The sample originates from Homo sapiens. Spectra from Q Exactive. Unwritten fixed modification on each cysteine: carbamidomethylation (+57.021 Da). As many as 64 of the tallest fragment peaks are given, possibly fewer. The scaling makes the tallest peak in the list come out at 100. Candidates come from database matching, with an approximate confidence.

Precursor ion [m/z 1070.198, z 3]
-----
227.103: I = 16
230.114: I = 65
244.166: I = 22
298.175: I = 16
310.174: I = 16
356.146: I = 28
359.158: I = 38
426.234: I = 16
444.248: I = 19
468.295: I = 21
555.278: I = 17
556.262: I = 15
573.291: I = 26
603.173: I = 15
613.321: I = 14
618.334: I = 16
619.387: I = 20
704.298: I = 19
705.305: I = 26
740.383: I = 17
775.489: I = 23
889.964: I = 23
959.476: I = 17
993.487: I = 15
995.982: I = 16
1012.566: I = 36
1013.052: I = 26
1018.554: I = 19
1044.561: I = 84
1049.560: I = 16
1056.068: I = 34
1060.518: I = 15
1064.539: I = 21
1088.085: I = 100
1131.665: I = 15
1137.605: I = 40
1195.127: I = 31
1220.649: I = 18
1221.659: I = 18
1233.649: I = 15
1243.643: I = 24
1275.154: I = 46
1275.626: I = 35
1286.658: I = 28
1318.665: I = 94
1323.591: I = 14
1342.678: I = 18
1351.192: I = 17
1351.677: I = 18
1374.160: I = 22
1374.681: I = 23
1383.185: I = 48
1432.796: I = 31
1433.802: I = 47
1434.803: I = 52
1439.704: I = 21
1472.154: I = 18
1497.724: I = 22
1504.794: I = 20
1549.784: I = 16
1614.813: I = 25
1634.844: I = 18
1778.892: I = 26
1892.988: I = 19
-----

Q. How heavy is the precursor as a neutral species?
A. From (m/z − 1.00728) × 3 we get 3207.572 Da.

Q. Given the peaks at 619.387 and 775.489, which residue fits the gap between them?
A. A gap of 156.102 fits arginine (R), residue mass 156.101.

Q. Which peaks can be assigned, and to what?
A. {"y2 +YK": 310.174, "y5 +PVL": 619.387, "y6 +R": 775.489, "y8 +QD": 1018.554, "y9 +L": 1131.665, "y13": 1549.784, "y15 +TQ": 1778.892, "y15²⁺": 889.964, "y18²⁺ +PVL": 1044.561, "y19²⁺ +S": 1088.085, "y20²⁺ +V": 1137.605, "y21²⁺ +D": 1195.127, "y22²⁺ +C": 1275.154, "y23²⁺ +S": 1318.665, "y24²⁺ +E": 1383.185, "y26²⁺ +TQ": 1497.724, "b4": 444.248, "b5 +E": 573.291, "y18-CH4SO²⁺": 1012.566, "y23-CH4SO²⁺": 1286.658, "y24-CH4SO²⁺": 1351.192, "y24-H2O²⁺": 1374.160, "y24-NH3²⁺": 1374.681, "b3-H2O": 298.175, "b4-H2O": 426.234, "b5-H2O": 555.278, "b5-NH3": 556.262, "precursor-NH3³⁺": 1064.539, "internal TQ": 230.114, "internal TQE": 359.158, "y18-CH4SO²⁺ isotope": 1013.052, "y24-CH4SO²⁺ isotope": 1351.677}

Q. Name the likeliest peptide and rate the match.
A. TLTQESCDVSPVLTQAM(+15.99)EALQDRPVLYK [confident]

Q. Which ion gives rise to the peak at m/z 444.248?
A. The identity of the m/z 444.248 peak is b4: the first 4 residues (TLTQ), charge 1+.

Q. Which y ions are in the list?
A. y2, y5, y6, y8, y9, y13, y15, y18, y19, y20, y21, y22, y23, y24 and y26.

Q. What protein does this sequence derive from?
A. Conserved oligomeric Golgi complex subunit 6 (COG6, Q9Y2V7), residues 236 to 263.

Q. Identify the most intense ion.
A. m/z 1088.085: y19²⁺, the last 19 residues (SPVLTQAMEALQDRPVLYK), charge 2+.